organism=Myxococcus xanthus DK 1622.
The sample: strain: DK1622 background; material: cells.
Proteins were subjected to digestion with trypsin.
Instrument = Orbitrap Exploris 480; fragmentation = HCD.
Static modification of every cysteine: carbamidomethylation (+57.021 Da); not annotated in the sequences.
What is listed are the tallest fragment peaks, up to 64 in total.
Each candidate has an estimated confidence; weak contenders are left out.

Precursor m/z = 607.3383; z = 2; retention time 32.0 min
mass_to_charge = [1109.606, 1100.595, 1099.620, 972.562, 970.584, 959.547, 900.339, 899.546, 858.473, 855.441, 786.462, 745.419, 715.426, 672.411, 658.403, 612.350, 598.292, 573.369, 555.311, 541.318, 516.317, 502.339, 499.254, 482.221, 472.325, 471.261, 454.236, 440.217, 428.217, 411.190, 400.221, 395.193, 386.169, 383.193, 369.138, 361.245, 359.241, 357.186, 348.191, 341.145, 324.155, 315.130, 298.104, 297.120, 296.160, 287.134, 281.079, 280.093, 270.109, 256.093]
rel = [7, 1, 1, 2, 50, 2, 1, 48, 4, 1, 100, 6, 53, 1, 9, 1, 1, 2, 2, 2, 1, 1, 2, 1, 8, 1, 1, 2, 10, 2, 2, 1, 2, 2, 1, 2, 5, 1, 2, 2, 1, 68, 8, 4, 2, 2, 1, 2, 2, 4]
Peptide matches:
  NEAIAGWLLAR (confidence 99%)
Calculated mass: 1212.6615 Da
Precursor error: +0.4 ppm
Intensity explained: 85%
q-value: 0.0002
Residues the ladder does not order: L9-R11
Identified fragments:
287.134 a3
297.120 b3-H2O
298.104 b3-NH3
315.130 b3
359.241 y3
400.221 a4
411.190 b4-NH3
428.217 b4
472.325 y4
482.221 b5-NH3
499.254 b5
658.403 y5
715.426 y6
786.462 y7
855.441 b8
899.546 y8
970.584 y9
1099.620 y10